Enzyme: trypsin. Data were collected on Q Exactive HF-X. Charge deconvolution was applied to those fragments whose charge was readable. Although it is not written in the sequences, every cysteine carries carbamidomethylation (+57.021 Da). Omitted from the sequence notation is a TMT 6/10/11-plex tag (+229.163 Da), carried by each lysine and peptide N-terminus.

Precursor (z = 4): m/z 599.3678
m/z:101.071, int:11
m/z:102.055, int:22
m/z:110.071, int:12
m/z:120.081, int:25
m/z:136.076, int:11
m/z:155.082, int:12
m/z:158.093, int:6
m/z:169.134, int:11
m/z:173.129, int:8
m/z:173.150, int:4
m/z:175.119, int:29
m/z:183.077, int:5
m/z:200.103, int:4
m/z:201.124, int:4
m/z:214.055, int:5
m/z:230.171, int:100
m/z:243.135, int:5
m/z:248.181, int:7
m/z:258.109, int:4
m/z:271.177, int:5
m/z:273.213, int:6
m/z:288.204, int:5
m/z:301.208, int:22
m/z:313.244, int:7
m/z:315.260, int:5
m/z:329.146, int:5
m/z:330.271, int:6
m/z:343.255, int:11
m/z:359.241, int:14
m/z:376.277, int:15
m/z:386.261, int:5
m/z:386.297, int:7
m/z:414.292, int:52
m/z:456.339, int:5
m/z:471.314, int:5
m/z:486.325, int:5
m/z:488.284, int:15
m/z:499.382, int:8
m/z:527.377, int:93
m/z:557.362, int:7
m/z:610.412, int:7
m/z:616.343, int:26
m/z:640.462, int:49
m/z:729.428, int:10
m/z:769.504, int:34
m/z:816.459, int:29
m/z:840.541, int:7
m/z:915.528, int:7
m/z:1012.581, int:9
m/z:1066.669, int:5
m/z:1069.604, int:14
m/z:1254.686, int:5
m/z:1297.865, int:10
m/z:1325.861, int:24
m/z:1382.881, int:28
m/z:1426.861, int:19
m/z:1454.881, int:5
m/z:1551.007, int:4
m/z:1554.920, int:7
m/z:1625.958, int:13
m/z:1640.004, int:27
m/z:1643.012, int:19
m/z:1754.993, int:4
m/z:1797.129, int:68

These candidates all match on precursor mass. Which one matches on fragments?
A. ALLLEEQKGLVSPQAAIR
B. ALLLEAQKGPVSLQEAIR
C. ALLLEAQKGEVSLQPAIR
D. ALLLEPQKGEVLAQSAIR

Candidate B. In terms of matched b and y ions, the counts are 10 for A, 22 for B, 17 for C and 10 for D.

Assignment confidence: 0.99
Assigned peaks:
ion	m/z
immonium Q	101.071
immonium E	102.055
internal-GP	155.082
y1-NH3	158.093
internal-SL-CO	173.129
y1	175.119
internal-AQ	200.103
internal-SL	201.124
cleaved tag	230.171
internal-LE	243.135
internal-QE	258.109
y2-NH3	271.177
a1	273.213
y2	288.204
b1	301.208
internal-EAQ	329.146
y3	359.241
a2	386.297
b2	414.292
internal-QK	486.325
y4	488.284
a3	499.382
b3	527.377
internal-AQK	557.362
y5	616.343
b4	640.462
y6	729.428
b5	769.504
y7	816.459
b6	840.541
y8	915.528
y9	1012.581
y10	1069.604
a8	1297.865
b8	1325.861
b9	1382.881
y11	1426.861
y12	1554.920
y13	1625.958
y14	1754.993